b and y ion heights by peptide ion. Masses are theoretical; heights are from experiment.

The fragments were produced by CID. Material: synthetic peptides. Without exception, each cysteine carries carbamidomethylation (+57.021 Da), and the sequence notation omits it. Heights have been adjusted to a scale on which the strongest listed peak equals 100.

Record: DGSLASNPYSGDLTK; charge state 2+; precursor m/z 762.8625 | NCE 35
248.160	2	y2
260.088	2	b3
361.245	3	y3
373.172	3	b4
392.198	1	y7++
440.724	1	y8++
444.209	11	b5
476.271	2	y4
497.746	1	y9++
531.241	5	b6
533.293	9	y5
541.262	1	y10++
576.780	1	y11++
620.325	13	y6
633.322	10	y12++
645.284	11	b7
676.838	3	y13++
705.349	1	y14++
742.337	1	b8
783.388	3	y7
880.441	100	y8
905.400	5	b9
992.432	4	b10
994.484	34	y9
1049.453	1	b11
1081.516	56	y10
1152.553	31	y11
1164.480	3	b12
1265.637	2	y12
1277.564	4	b13
1352.669	1	y13
1378.612	4	b14
1409.691	1	y14

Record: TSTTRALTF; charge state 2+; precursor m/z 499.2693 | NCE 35
166.086	39	y1
189.087	9	b2
267.134	68	y2
274.145	1	b5++
290.135	9	b3
304.182	1	y5++
366.206	4	b7++
380.218	12	y3
391.182	2	b4
405.229	10	y7++
416.730	81	b8++
448.745	6	y8++
451.255	6	y4
547.283	12	b5
607.356	8	y5
618.321	9	b6
708.404	28	y6
731.405	100	b7
809.452	26	y7
832.452	64	b8
896.484	3	y8

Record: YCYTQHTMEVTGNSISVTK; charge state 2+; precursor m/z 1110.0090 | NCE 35
324.101	7	b2
434.261	30	y4
453.748	4	y9++
487.165	9	b3
503.282	2	y10++
547.345	13	y5
588.212	6	b4
607.734	10	b9++
634.377	17	y6
657.268	4	b10++
707.792	7	b11++
716.271	12	b5
736.303	2	b12++
748.420	15	y7
752.377	9	y14++
793.324	4	b13++
805.441	48	y8
816.406	4	y15++
836.840	11	b14++
853.330	48	b6
866.930	45	y16++
893.382	7	b15++
906.489	70	y9
948.462	34	y17++
954.377	36	b7
1005.557	50	y10
1028.477	29	y18++
1036.956	24	b18++
1085.418	50	b8
1134.600	36	y11
1214.460	47	b9
1265.641	59	y12
1313.529	76	b10
1366.688	100	y13
1414.577	20	b11
1471.598	6	b12
1503.747	73	y14
1585.641	11	b13
1631.806	11	y15
1672.673	7	b14
1732.853	11	y16
1785.757	10	b15
1872.789	10	b16
1971.858	8	b17

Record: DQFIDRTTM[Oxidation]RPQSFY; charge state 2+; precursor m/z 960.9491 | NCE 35
329.150	1	y2
391.161	3	b3
416.182	1	y3
438.714	1	b7++
489.238	1	b8++
504.245	1	b4
544.240	1	y4
619.272	1	b5
640.806	1	b10++
641.293	11	y5
651.817	24	y10++
689.333	1	b11++
709.330	2	y11++
753.362	2	b12++
765.872	2	y12++
775.373	3	b6
796.878	2	b13++
797.394	5	y6
839.406	5	y13++
870.412	3	b14++
876.421	3	b7
903.436	100	y14++
944.429	4	y7
977.469	1	b8
1045.477	2	y8
1124.504	2	b9
1146.525	3	y9
1280.605	2	b10
1302.626	1	y10
1377.658	1	b11
1417.653	1	y11
1505.717	1	b12
1530.737	1	y12
1592.749	1	b13
1677.805	1	y13

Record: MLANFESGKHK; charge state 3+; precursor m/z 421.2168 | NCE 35
147.113	1	y1
206.637	1	y3++
235.148	1	y4++
245.132	19	b2
278.664	2	y5++
284.172	2	y2
316.169	3	b3
343.185	1	y6++
412.267	14	y3
416.719	1	y7++
430.212	1	b4
469.288	1	y4
473.741	6	y8++
489.739	1	b9++
509.259	100	y9++
558.269	4	b10++
565.801	81	y10++
577.280	1	b5
685.363	1	y6
706.323	1	b6
793.355	1	b7
832.431	1	y7
946.474	1	y8
978.471	1	b9

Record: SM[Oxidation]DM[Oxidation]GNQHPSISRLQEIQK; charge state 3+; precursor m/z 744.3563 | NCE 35
235.075	5	b2
259.153	1	y4++
275.171	2	y2
323.182	2	y5++
350.102	7	b3
388.255	8	y3
457.775	5	y7++
467.163	2	b8++
497.137	6	b4
501.291	11	y8++
515.690	3	b9++
517.298	5	y4
554.159	2	b5
557.833	7	y9++
559.206	4	b10++
601.349	7	y10++
645.357	8	y5
649.875	100	y11++
659.264	6	b12++
668.201	5	b6
718.404	44	y12++
758.441	4	y6
782.434	10	y13++
796.260	4	b7
839.455	8	y14++
857.885	3	b15++
867.966	43	y15++
914.542	3	y7
922.407	16	b16++
933.319	25	b8
941.484	36	y16++
978.949	13	b17++
998.997	77	y17++
1001.574	4	y8
1030.372	2	b9
1042.978	8	b18++
1072.515	1	y18++
1114.658	2	y9
1117.404	1	b10
1201.690	1	y10
1230.488	1	b11
1298.743	3	y11
1317.520	1	b12
1435.802	1	y12

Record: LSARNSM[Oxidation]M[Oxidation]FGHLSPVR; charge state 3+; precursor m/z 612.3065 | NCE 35
175.119	6	y1
186.124	2	y3++
201.123	3	b2
272.160	11	b3
274.187	3	y2
286.182	2	y5++
315.172	4	b6++
354.711	33	y6++
371.240	18	y3
383.222	16	y7++
388.690	7	b7++
428.262	13	b4
456.756	14	y8++
458.272	63	y4
462.207	9	b8++
530.274	21	y9++
535.742	12	b9++
542.305	15	b5
564.252	25	b10++
571.356	82	y5
603.792	100	y10++
629.337	17	b6
632.782	62	b11++
647.308	9	y11++
689.324	46	b12++
704.329	12	y12++
708.415	34	y6
732.840	32	b13++
765.437	36	y7
776.372	17	b7
781.366	20	b14++
782.380	16	y13++
817.898	14	y14++
830.900	46	b15++
861.414	20	y15++
912.505	18	y8
923.407	8	b8
1059.540	4	y9
1070.476	7	b9
1127.497	13	b10
1377.640	1	b12

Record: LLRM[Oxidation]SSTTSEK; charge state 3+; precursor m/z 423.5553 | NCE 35
147.113	5	y1
182.097	1	y3++
192.142	1	b3++
227.175	11	b2
232.621	3	y4++
276.155	11	y2
283.145	6	y5++
309.176	11	b5++
352.692	15	b6++
363.187	24	y3
370.177	8	y7++
383.277	13	b3
403.215	9	b7++
443.695	7	y8++
453.739	10	b8++
464.235	27	y4
497.255	24	b9++
521.745	100	y9++
530.312	7	b4
561.777	29	b10++
565.283	59	y5
578.287	84	y10++
617.344	8	b5
652.315	9	y6
704.376	4	b6
739.347	2	y7
805.424	1	b7
886.382	1	y8
906.471	1	b8

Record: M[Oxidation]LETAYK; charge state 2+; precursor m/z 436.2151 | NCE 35
147.113	5	y1
261.127	28	b2
306.155	1	y5++
310.176	12	y2
362.697	1	y6++
381.213	19	y3
390.169	13	b3
482.261	29	y4
491.217	2	b4
562.254	3	b5
611.304	100	y5
724.388	14	y6
725.317	12	b6